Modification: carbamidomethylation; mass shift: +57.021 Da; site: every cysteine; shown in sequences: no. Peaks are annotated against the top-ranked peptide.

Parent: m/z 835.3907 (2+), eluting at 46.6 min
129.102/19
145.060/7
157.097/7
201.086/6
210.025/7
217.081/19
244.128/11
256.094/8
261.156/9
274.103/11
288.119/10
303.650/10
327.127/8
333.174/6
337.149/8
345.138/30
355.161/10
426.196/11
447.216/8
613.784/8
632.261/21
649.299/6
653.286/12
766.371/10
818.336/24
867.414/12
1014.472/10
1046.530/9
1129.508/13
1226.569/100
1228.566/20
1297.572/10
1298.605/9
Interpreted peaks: 261.156: y2+; 653.286: y5+; 766.371: y6+; 867.414: y7+; 1014.472: y8+; 1129.508: y9+; 1226.569: y10+; 613.784: y10++; 649.299: y11++; 157.097: b2+; 244.128: b3+; 355.161: b4-H2O+; 426.196: b5-H2O+; 1228.566: b12-H2O+; 129.102: a2+; 145.060: internal GS; 201.086: internal EA; 217.081: internal SE; 256.094: internal GSE-H2O; 274.103: internal GSE; 288.119: internal SEA; 345.138: internal GSEA
Call: VGSEAPDFTLNDYNK
Match confidence: firm
Lower-ranked matches: -
Modified residues: none
Calculated monoisotopic mass: 1668.7631 Da
Error: +2.2 ppm
Intensity explained: 75%
Backbone bonds with an ion: 10 of 14
Organism: Amycolatopsis mediterranei
Precursor neutral mass: 1668.767 Da
Order not shown by the fragments: V1-G2, N11-Y13, N14-K15

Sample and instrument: Sample species: Amycolatopsis mediterranei S699. Conditions of this sample: material: cells. Digestion protease: trypsin. Instrument: Q Exactive.